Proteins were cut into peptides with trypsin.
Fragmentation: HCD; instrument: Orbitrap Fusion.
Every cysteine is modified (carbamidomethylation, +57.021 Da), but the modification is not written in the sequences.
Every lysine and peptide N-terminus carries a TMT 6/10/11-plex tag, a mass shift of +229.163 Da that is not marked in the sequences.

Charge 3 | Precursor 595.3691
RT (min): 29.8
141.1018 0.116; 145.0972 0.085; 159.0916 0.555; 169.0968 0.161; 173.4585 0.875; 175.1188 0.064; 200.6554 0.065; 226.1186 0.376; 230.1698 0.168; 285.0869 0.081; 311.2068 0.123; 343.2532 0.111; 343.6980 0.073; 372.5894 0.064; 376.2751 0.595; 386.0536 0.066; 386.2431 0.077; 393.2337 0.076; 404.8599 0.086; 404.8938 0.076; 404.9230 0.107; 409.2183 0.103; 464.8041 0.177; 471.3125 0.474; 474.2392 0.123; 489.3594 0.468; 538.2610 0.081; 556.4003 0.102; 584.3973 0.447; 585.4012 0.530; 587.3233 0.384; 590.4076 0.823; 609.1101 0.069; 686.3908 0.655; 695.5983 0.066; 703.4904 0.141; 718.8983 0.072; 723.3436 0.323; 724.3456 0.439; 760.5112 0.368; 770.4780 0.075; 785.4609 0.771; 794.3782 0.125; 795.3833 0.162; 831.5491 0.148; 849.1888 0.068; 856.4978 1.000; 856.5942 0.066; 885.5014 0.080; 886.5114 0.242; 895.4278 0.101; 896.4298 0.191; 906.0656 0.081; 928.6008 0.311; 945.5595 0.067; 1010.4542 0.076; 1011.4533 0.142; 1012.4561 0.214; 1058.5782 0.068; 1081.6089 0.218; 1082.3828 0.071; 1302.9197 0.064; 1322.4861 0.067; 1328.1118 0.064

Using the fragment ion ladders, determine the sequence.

The neutral mass calculated from the precursor m/z 595.3691 and charge 3+ is 1783.085 Da.

Starting from water plus a proton (19.018), the y series reads from the C-terminus:
y1 376.2751: +357.2573 = K(+229.16)
y2 489.3594: +113.0843 = L/I
y3 590.4076: +101.0482 = T
y4 703.4904: +113.0828 = L/I
y5 760.5112: +57.0208 = G
y6 831.5491: +71.0379 = A
y7 928.6008: +97.0517 = P
MH+ exceeds the last y ion by 855.49, corresponding to a gap of unknown composition

b series (read from the N-terminus; start 1.007, a proton):
b2 474.2392: +473.2319 = maybe D + E, or M(+15.99) + P, after taking off the terminal +229.16; order not shown
b3 587.3233: +113.0841 = L/I
b4 686.3908: +99.0675 = V
b5 785.4609: +99.0701 = V
b6 856.4978: +71.0369 = A
b(n) 1081.6089: +225.1111 = maybe P + Q; order not shown

These steps get as far as [473.2319 Da]LVVAPAGLTLK, leaving the gaps open. I and L are not distinguished.

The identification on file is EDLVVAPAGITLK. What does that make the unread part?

Gap 473.2319 -> [TMT6plex]-ED (473.232)
Calculated mass 1783.086 Da; observed 1783.085 Da.

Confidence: 0.99
What each peak is: 141.1018 is internal-AP-CO | 169.0968 is internal-AP | 226.1186 is internal-PAG | 230.1698 is whole tag | 376.2751 is y1 | 464.8041 is y7^2 | 474.2392 is b2 | 489.3594 is y2 | 587.3233 is b3 | 590.4076 is y3 | 686.3908 is b4 | 703.4904 is y4 | 760.5112 is y5 | 785.4609 is b5 | 831.5491 is y6 | 856.4978 is b6 | 928.6008 is y7 | 1081.6089 is b9
Apparently also in the isolation window: LQIWDTAGQESFR/3 at m/z 593.98, with 175.1188 is y1 | 409.2183 is y3 | 471.3125 is b2 | 538.2610 is y4 | 584.3973 is b3 | 723.3436 is y6 | 770.4780 is b4 | 794.3782 is y7 | 885.5014 is b5 | 895.4278 is y8 | 1010.4542 is y9